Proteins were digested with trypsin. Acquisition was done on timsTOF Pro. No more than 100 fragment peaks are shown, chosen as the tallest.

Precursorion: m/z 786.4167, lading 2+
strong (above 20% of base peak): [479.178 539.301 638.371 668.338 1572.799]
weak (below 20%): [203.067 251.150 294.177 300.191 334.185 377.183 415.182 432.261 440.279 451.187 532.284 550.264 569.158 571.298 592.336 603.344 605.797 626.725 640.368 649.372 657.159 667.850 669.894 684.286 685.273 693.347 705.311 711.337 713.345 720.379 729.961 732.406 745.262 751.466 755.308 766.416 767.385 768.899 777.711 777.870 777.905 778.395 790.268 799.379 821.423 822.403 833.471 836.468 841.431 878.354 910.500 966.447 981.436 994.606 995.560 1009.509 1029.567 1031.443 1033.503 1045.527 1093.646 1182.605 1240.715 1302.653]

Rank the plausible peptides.
  DSEFVDKLVHINR	99%

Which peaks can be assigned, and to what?
539.301 [y4] | 479.178 [b4] | 638.371 [y5] | 720.379 [y12-NH3^2] | 440.279 [y7^2] | 751.466 [y6] | 777.905 [p-NH3^2] | 203.067 [b2] | 1240.715 [y10] | 1093.646 [y9] | 1033.503 [b9]

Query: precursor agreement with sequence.
The theoretical m/z is 786.4125, which gives an error of +5.4 ppm.

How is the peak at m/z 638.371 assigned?
m/z 638.371 corresponds to y5, i.e. the last 5 residues (VHINR), charge 1+.